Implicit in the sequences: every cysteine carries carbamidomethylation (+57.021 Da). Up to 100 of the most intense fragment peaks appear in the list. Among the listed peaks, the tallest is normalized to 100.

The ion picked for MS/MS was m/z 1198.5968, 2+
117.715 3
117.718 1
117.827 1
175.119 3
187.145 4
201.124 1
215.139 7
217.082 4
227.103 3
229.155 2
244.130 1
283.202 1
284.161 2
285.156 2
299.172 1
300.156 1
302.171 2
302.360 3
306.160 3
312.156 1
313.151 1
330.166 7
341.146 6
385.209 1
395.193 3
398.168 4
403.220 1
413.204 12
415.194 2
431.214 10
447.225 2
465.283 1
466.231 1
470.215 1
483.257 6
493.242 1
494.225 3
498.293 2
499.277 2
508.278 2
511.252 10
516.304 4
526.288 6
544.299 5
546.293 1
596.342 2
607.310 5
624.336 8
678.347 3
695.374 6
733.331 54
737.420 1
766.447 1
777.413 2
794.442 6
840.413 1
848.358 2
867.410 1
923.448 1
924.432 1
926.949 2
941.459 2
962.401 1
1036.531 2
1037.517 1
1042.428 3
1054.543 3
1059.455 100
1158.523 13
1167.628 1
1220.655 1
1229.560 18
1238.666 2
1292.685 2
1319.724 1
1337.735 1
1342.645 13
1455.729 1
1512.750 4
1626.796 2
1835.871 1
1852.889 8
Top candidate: TLSELPENGIIAVPNDPSNEMR 50% or TLSELPENGLIAVPNDPSNEMR 50%
The sequence fits with Ile and with Leu.
Observed mass: 2395.179 Da
Fragment annotation (top candidate):
175.119 → y1
306.160 → y2
733.331 → y6
848.358 → y7
962.401 → y8
1059.455 → y9
1158.523 → y10
1229.560 → y11
1342.645 → y12
1455.729 → y13
1512.750 → y14
1626.796 → y15
1852.889 → y17
926.949 → y17^2+
215.139 → b2
302.171 → b3
431.214 → b4
544.299 → b5
941.459 → b9
1054.543 → b10
1167.628 → b11
1238.666 → b12
1337.735 → b13
1042.428 → y9-17
1835.871 → y17-17
284.161 → b3-18
413.204 → b4-18
526.288 → b5-18
867.410 → b8-17
923.448 → b9-18
924.432 → b9-17
1036.531 → b10-18
1037.517 → b10-17
1220.655 → b12-18
1319.724 → b13-18
187.145 → a2
403.220 → a4
516.304 → a5
201.124 → internal LS
217.082 → internal SE
227.103 → internal PE
285.156 → internal NGI
312.156 → internal LSE-18
330.166 → internal LSE
341.146 → internal PEN
398.168 → internal PENG
511.252 → internal PENGI
624.336 → internal PENGII

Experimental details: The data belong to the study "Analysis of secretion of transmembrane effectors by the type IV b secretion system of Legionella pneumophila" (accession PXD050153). organism=Legionella pneumophila. Digest: trypsin. Acquisition: HCD on Q Exactive.